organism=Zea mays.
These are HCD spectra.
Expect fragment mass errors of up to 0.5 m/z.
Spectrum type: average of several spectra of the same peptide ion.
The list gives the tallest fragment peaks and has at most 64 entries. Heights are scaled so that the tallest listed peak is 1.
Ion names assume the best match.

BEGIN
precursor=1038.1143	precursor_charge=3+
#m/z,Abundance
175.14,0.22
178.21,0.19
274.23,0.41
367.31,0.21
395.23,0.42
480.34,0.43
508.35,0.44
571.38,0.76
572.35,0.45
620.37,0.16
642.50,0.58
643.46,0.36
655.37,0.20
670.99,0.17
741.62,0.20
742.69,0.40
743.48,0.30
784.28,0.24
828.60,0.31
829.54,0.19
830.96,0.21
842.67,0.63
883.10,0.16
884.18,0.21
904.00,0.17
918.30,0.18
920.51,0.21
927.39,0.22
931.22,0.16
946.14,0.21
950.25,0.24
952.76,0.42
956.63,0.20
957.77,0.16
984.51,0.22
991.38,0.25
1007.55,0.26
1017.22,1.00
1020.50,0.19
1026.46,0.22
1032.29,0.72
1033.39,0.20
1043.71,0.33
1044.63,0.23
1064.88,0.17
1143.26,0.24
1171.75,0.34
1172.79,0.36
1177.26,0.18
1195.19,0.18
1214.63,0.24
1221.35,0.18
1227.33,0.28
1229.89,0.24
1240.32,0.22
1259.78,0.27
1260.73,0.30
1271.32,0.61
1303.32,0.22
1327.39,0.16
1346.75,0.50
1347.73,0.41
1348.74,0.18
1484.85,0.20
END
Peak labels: 175.14 [y1 +R]; 274.23 [y2 +V]; 571.38 [y5 +PAE]; 642.50 [y6 +A]; 828.60 [y8 +SV]; 1044.63 [y10 +SQ(deam)]; 1260.73 [y12 +SE]; 1347.73 [y13 +S]; 1484.85 [y14 +H]; 742.69 [y14 2+]; 950.25 [y18 2+]; 1007.55 [y19 2+ +D]; 1064.88 [y20 2+ +D]; 1229.89 [y23 2+ +EAE]; 1303.32 [y24 2+ +M(ox)]; 952.76 [y26 3+ +HI]; 395.23 [b4]; 508.35 [b5 +I]; 655.37 [b6 +M(ox)]; 784.28 [b7 +E]; 984.51 [b9 +AE]; 1214.63 [b11 +DD]; 1143.26 [b21 2+]; 1271.32 [b24 2+ +SVA]; 1346.75 [b26-H2O 2+]; 480.34 [a5]; 741.62 [y7 or b14-H2O 2+]; 1032.29 [precursor-H2O 3+]; 829.54 [y8 isotope]; 1348.74 [y13 isotope]
Candidate: AADHIM(ox)EAEDDVDAEHSSESQ(deam)SVAPAEVR
Chance of being right: 0.99
Not ruled out: -
Modified residues: oxidation on M6 and deamidation on Q21; Formula: C125H194N36O55S; Bond coverage: 17 of 28